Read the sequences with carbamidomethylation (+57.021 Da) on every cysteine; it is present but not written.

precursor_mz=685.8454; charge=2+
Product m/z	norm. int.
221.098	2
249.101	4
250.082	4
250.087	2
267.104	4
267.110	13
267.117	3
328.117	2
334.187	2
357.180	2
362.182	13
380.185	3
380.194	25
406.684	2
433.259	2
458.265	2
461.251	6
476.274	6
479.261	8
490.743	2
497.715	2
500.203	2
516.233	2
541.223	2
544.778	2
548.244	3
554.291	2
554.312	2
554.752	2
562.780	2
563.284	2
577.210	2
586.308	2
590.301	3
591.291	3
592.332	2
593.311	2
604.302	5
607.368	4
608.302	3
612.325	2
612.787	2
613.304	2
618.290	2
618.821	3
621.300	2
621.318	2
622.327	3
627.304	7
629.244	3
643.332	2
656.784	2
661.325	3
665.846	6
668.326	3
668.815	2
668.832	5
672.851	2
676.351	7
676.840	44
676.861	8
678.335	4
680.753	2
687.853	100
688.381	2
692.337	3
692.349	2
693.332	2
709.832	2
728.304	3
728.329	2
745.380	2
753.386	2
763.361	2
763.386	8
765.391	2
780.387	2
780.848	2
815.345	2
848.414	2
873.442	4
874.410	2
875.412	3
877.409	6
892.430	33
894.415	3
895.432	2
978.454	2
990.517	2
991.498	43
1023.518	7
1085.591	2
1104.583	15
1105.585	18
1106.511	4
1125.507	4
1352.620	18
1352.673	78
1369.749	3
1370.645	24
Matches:
  EHLVEATN(deam)TEVK (prob. 99%)
Modifications: deamidation on N8 | Calculated monoisotopic mass: 1369.6725 Da | Precursor mass error: +2.7 ppm | Order taken from the database: T9-E10
Assignments: b2-H2O (249.101), b2 (267.110), b3-H2O (362.182), b3 (380.194), y4-H2O (458.265), b4-H2O (461.251), y4 (476.274), b4 (479.261), b10-NH3 2+ (554.752), b5-H2O (590.301), b5 (608.302), y11-H2O 2+ (612.325), b11 2+ (612.787), y11 2+ (621.318), b6-H2O (661.325), precursor-H2O 2+ (676.840), y6 (692.349), y7-H2O (745.380), y7 (763.386), b7 (780.387), y8-H2O (874.410), y8-NH3 (875.412), b8-H2O (877.409), y8 (892.430), b9-H2O (978.454), y9 (991.498), y10 (1104.583), y10 13C (1105.585), b10 (1125.507)

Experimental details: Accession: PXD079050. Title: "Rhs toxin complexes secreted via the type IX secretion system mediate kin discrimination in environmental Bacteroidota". Species sampled: Chryseobacterium nematophagum. Sample details: material: culture supernatant (secreted proteins); genotype: wild type; time: overnight culture; extract: TCA precipitation. Peptides were produced with trypsin as the protease. Spectra were acquired on timsTOF HT.